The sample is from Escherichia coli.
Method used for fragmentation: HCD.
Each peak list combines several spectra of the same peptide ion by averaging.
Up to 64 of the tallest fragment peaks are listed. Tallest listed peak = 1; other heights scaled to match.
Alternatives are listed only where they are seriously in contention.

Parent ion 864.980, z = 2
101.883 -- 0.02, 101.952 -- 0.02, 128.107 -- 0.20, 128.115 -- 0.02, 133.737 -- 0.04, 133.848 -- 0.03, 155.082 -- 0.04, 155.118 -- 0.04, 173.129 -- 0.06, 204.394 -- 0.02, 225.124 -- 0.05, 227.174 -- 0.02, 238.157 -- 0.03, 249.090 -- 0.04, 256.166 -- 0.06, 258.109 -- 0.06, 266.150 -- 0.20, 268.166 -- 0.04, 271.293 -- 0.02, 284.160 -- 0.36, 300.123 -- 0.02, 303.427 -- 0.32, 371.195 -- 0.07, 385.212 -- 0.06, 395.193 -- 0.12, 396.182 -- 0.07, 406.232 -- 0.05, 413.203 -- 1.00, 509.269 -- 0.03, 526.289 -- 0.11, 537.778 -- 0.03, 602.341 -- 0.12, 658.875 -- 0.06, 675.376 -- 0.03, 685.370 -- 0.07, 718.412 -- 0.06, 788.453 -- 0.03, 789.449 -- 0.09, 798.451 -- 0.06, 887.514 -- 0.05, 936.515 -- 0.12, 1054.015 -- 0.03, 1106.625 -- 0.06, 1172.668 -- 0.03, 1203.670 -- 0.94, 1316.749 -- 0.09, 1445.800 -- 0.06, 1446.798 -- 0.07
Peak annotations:
413.203: b3+
1203.670: y12+
284.160: b2+
266.150: b2-H2O+
128.107: a1+
936.515: y9+
395.193: b3-H2O+
602.341: y12++
526.289: b4+
789.449: y8+
1316.749: y13+
396.182: b3-NH3+
371.195: internal QEL
1446.798: y14+ 13C
258.109: internal QE
718.412: y7+
1445.800: y14+
385.212: a3+
1106.625: y11+
658.875: y13++
256.166: a2+
406.232: y4+
155.082: internal PG
268.166: internal LPG
509.269: b4-NH3+
Assignment: [+42.0106]-IQELPGIFAQALSTAK (near certain, 99%)
Modifications: acetylation on the N-terminus; Elemental formula: C79H129N19O24; Calculated mass: 1727.9458 Da; Protein's organism: Escherichia coli; Order not shown by the fragments: I1-Q2, G6-I7, Q10-L12, S13-K16